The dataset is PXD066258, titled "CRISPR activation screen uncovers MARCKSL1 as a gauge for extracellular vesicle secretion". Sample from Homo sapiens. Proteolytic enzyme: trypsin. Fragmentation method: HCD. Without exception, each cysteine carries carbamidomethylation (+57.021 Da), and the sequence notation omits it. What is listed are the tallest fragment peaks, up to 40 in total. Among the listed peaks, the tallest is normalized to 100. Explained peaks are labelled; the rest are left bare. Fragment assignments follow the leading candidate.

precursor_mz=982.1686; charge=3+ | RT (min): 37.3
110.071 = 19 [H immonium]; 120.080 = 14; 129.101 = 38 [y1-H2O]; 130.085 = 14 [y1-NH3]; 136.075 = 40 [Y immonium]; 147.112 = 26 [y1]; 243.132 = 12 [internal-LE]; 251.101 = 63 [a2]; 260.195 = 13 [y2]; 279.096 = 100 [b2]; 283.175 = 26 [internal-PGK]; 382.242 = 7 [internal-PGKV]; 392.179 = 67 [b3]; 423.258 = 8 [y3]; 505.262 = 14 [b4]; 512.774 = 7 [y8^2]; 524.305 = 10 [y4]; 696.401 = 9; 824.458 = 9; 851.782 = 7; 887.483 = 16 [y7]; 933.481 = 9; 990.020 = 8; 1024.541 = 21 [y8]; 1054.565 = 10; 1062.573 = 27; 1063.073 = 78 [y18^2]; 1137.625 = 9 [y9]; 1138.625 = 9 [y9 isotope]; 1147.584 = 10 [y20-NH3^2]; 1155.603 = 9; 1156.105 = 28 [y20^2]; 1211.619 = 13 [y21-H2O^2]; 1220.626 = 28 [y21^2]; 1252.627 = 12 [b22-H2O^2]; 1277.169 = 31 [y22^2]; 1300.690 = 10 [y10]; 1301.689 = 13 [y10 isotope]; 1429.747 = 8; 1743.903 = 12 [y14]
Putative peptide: DYILEGEPGKVSNLQ[Deamidated]YLHSYLTYIK, probability 50%; else DYILEGEPGKVSN[Deamidated]LQYLHSYLTYIK, probability 45%
Too few site-determining ions to place the modification firmly.
Taxon: Homo sapiens